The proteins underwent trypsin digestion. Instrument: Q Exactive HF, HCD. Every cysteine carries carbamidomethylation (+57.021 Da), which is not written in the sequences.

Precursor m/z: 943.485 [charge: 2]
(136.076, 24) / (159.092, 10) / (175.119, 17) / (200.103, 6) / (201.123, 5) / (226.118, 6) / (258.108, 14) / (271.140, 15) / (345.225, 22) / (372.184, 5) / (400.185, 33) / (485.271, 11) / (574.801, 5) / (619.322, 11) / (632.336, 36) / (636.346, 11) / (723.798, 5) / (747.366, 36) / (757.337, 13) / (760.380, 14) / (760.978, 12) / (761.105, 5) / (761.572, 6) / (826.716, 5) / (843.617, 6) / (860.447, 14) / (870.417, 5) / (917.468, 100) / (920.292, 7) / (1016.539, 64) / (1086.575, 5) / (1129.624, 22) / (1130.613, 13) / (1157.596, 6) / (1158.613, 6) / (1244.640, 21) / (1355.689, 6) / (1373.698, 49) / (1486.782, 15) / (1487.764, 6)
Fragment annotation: y1 +R 175.12 | y3 +AV 345.23 | y6 +ATD 632.34 | y7 +D 747.37 | y8 +I 860.45 | y9 +G 917.47 | y10 +V 1016.54 | y11 +I 1129.62 | y12 +D 1244.64 | y13 +E 1373.70 | y14 +I 1486.78 | b3 +AAQ 271.14 | b4 +E 400.19 | b7 +IED 757.34 | b8 +I 870.42 | y13-18 1355.69 | internal AQ 200.10 | internal QE 258.11
Leading candidate: AAQEIEDIVGIDATDAVR, high
Modified residues: none
Molecular formula: C79H132N22O31
Measured neutral mass: 1884.955 Da
Residues the ladder does not order: A1-Q3, A13-D15, A16-V17